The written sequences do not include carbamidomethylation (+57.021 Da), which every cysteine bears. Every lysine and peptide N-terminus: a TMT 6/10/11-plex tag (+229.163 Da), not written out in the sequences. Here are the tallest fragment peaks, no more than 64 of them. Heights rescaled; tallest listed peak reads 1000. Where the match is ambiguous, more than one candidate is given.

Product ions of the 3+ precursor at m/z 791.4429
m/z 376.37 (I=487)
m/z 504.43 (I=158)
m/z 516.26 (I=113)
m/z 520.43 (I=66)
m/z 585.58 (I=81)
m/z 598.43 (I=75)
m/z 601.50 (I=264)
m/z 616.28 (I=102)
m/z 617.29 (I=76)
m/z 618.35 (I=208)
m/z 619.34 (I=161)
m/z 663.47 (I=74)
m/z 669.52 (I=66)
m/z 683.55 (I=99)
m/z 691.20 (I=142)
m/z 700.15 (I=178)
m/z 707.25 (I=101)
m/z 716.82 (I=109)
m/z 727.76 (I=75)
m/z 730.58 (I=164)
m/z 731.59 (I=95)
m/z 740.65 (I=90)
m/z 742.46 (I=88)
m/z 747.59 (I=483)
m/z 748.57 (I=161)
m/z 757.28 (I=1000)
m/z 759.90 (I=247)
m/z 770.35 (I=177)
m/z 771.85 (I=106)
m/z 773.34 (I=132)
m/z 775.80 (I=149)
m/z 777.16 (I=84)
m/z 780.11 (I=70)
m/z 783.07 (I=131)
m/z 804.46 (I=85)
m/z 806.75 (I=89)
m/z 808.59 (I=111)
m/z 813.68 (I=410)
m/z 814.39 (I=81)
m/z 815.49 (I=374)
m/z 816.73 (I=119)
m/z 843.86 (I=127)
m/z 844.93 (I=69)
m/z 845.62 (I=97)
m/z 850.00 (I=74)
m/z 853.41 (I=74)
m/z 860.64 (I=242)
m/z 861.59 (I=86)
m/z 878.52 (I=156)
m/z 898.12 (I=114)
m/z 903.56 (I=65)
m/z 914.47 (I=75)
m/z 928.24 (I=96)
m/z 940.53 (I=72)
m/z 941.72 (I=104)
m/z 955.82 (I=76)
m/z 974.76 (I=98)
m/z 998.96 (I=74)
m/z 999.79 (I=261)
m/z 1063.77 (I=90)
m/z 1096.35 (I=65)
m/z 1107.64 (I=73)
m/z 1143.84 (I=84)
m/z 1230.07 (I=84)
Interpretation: EQQTVSQLQQLLENQK, probability 99%
Calculated monoisotopic mass: 2371.3113 Da; Mass error: -1.9 ppm; Intensity explained: 40%; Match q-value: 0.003; Taxon: Mus musculus
Assignments: y1 (376.37); y2 (504.43); b3-NH3 (598.43); y3 (618.35); y4 (747.59); y4 iso1 (748.57); b11++ (757.28); b12++ (813.68); b5 (815.49); y5 (860.64); y5 iso1 (861.59); b8 (1143.84)

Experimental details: Origin (species): Mus musculus. Cross-sectional aging study of hearts from genetically diverse Diversity Outbred mice at 6, 12 and 18 months of age, combining transcriptome and TMT proteome data to find age-related changes and genetic loci modulating them. Ten mice of mixed age and sex were labelled per TMT 10-plex batch, and each batch was fractionated. Experimental condition: strain: Diversity Outbred; material: heart; mixed in run: 10 mice of ages 6, 12 and 18 months, both sexes. Protein digestion was performed with trypsin. The spectra come from Orbitrap Fusion, and fragmentation was by CID. Fragment masses are of low resolution, good to about 0.5 m/z.